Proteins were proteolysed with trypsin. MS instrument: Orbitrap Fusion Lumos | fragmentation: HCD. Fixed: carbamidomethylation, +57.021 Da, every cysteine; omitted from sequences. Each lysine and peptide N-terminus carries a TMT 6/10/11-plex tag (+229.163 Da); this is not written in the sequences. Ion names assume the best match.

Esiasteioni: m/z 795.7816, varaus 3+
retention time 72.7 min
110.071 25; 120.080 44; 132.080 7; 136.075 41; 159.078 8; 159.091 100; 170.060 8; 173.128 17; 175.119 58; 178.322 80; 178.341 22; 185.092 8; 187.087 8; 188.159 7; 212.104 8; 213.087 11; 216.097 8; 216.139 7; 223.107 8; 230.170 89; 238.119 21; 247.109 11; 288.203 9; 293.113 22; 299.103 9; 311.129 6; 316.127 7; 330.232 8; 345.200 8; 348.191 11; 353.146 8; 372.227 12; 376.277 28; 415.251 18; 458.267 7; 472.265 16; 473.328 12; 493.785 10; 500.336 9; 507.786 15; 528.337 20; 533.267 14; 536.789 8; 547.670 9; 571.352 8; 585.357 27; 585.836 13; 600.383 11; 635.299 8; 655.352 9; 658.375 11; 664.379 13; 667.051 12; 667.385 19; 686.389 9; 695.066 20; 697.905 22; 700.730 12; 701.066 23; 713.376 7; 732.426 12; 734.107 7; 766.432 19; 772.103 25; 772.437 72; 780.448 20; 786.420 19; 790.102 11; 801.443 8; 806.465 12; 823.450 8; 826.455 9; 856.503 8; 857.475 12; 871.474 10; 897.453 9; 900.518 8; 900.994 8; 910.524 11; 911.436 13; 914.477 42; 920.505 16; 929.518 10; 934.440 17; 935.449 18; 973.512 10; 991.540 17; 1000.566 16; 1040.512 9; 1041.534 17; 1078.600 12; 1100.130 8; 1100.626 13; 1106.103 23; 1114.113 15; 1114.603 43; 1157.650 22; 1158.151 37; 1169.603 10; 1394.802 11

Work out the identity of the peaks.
{"175.119": "y1", "826.455": "y6", "1394.802": "y9", "697.905": "y9^2", "900.994": "y13^2", "929.518": "y14^2", "415.251": "b3", "528.337": "b4", "585.357": "b5", "732.426": "b6", "920.505": "b8", "991.540": "b9", "780.448": "b12^2", "910.524": "b14^2", "1106.103": "b17^2", "801.443": "b7-H2O", "973.512": "b9-H2O", "330.232": "a2", "790.102": "prec-NH3^3", "120.080": "Imm-F", "136.075": "Imm-Y", "230.170": "cleaved tag"}

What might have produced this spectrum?
GAGLGFSTAPNKIFYIDR
Confidence in the match: very high, 99%
Competing matches: none

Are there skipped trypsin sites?
The count is 1, after K12.

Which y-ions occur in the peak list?
y1, y6, y9, y13 and y14.

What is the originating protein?
Lysine-rich nucleolar protein 1 (KNOP1, Q1ED39), residues 431 to 448.